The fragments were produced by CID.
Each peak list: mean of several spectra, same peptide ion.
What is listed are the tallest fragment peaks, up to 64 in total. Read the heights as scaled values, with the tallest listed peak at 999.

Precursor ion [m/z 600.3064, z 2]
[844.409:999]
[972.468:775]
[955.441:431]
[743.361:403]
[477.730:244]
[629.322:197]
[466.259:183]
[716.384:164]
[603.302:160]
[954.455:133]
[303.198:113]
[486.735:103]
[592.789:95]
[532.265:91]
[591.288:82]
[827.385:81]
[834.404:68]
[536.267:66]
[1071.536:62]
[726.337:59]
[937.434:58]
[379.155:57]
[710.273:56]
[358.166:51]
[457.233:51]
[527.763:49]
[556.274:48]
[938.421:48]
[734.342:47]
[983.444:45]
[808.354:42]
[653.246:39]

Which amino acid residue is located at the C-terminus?
Lysine (K)

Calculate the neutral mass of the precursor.
The neutral mass is 1198.598 Da, from (m/z − 1.00728) × 2.

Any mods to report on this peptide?
No modification to report.

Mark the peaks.
844.409 [y7]; 972.468 [y8]; 955.441 [y8-NH3]; 743.361 [y6]; 477.730 [y8-H2O++]; 629.322 [y5]; 466.259 [y4]; 303.198 [y3]; 486.735 [y8++]; 591.288 [parent-H2O++]; 827.385 [y7-NH3]; 536.267 [y9++]; 1071.536 [y9]; 726.337 [y6-NH3]; 379.155 [int TNY]; 457.233 [b5]; 527.763 [y9-NH3++]; 556.274 [y10-NH3++]; 734.342 [b7]

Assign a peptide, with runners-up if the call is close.
AGVQTNYYGVK (confident, 99%)

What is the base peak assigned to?
m/z 844.409, ion y7, the last 7 residues (TNYYGVK), charge 1+.

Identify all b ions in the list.
b5 and b7.

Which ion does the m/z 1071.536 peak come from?
What appears at m/z 1071.536 is y9, namely the last 9 residues (VQTNYYGVK), charge 1+.